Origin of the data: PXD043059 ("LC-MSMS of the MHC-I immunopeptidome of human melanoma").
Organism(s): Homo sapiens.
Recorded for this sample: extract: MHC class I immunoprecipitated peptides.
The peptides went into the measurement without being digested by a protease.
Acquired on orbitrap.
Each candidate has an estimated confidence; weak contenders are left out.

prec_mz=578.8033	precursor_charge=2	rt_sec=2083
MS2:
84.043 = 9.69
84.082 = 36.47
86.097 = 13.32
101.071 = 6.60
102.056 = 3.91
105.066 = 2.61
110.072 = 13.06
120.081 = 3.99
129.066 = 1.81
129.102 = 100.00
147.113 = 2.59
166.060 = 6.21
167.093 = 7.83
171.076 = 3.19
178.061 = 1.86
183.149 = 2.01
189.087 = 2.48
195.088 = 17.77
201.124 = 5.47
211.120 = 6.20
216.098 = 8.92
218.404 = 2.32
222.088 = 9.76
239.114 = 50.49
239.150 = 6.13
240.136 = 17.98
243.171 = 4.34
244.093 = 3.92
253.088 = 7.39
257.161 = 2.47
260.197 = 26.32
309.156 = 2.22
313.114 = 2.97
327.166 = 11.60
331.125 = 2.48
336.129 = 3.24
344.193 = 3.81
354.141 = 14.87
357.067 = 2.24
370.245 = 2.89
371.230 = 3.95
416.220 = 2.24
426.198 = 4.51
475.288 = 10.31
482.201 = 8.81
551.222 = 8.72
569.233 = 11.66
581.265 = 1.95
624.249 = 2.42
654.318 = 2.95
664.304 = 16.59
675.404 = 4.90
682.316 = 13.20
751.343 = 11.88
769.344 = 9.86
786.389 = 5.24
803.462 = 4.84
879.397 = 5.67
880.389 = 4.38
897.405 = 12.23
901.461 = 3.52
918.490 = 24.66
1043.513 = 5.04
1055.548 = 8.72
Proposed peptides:
1. THDQSISQKL (99%)
Modifications: none
Formula: C48H81N15O18
Calculated monoisotopic mass: 1155.5884 Da
Protein: Nuclear pore complex protein Nup205 (NUP205, Q92621)
Stretches of unproven order: K9-L10
Labelled peaks: 84.082 (K-NH3 immonium), 86.097 (L/I immonium), 101.071 (Q immonium), 110.072 (H immonium), 201.124 (int. SI), 211.120 (a2), 216.098 (int. QS), 239.114 (b2), 243.171 (y2-NH3), 244.093 (int. DQ), 257.161 (int. QK), 260.197 (y2), 313.114 (int. DQS-H2O), 331.125 (int. DQS), 336.129 (b3-H2O), 344.193 (int. SQK), 354.141 (b3), 370.245 (y3-H2O), 371.230 (y3-NH3), 475.288 (y4), 482.201 (b4), 551.222 (b5-H2O), 569.233 (b5), 654.318 (a6), 664.304 (b6-H2O), 675.404 (y6), 682.316 (b6), 751.343 (b7-H2O), 769.344 (b7), 803.462 (y7), 879.397 (b8-H2O), 897.405 (b8), 901.461 (y8-NH3), 918.490 (y8), 1055.548 (y9)